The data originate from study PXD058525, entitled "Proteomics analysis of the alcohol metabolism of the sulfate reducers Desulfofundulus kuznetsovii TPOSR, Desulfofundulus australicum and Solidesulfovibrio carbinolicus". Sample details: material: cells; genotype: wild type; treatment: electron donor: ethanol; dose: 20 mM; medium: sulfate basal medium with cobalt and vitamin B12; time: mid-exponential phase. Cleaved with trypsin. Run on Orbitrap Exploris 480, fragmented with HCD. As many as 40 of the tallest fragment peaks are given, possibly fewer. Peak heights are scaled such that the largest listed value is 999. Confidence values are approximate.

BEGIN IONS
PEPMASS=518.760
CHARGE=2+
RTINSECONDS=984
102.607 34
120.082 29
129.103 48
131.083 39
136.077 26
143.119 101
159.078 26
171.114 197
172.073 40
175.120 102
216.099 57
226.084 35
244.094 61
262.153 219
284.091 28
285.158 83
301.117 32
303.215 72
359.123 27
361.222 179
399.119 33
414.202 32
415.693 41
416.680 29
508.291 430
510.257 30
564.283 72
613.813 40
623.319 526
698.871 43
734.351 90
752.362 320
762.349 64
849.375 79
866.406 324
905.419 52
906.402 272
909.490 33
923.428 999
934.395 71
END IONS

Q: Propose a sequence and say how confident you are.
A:
  LGNEDFVSR (0.99)

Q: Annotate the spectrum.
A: immonium F (120.08) | a2 (143.12) | b2 (171.11) | GN internal (172.07) | y1 (175.12) | NE-CO internal (216.10) | NE-H2O internal (226.08) | NE internal (244.09) | y2 (262.15) | b3 (285.16) | GNE internal (301.12) | NED internal (359.12) | y3 (361.22) | b4 (414.20) | y4 (508.29) | y5 (623.32) | y6-H2O (734.35) | y6 (752.36) | y7-NH3 (849.38) | y7 (866.41) | y8-H2O (905.42) | y8-NH3 (906.40) | y8 (923.43)

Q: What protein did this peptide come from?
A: Valine--tRNA ligase (valS, A0A4P6HFE9, Solidesulfovibrio carbinolicus), residues 844 to 852.

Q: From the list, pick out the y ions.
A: y1, y2, y3, y4, y5, y6, y7 and y8.

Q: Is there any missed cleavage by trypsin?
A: No missed sites.

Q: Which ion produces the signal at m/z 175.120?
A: That peak, m/z 175.120, is y1: the last residue (R), charge 1+.